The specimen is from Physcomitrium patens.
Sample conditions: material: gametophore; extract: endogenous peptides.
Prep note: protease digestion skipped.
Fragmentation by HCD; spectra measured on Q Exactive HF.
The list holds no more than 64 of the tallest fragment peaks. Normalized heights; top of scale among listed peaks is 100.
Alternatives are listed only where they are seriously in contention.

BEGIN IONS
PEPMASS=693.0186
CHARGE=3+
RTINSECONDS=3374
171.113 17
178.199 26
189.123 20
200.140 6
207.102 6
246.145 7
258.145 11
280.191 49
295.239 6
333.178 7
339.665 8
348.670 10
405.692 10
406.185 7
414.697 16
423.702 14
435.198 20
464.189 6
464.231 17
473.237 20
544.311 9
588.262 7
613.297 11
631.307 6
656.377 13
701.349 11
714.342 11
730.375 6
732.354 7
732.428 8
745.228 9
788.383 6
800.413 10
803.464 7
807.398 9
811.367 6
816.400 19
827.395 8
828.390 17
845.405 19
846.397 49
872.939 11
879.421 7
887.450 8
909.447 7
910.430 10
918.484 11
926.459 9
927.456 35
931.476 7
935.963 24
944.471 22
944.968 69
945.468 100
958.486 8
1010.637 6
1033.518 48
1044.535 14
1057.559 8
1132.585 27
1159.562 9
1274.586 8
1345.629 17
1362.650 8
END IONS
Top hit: EAKSNTTNVVDDAKSALSGLG, 99%
Molecular formula: C85H145N25O35
Share of listed intensity explained: 65%
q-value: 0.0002
Organism: Physcomitrium patens
Neutral mass: 2076.034 Da
Stretches of unproven order: E1-T6, K14-A16, L20-G21
Fragment matches:
171.11: y2-H2O
189.12: y2
200.14: AK internal
246.15: y3
258.15: LSG internal
333.18: y4
414.70: b8-H2O²⁺
423.70: b8²⁺
464.23: b9-H2O²⁺
473.24: b9²⁺
613.30: b6-H2O
631.31: b6
714.34: b7-H2O
732.35: b7
732.43: y8
803.46: y9
807.40: b16-H2O²⁺
816.40: b16²⁺
828.39: b8-H2O
846.40: b8
872.94: b17²⁺
918.48: y10
927.46: b9-H2O
935.96: b19-H2O²⁺
944.97: b19²⁺
945.47: b9
1033.52: y11
1044.54: b10
1132.59: y12
1159.56: b11
1274.59: b12
1345.63: b13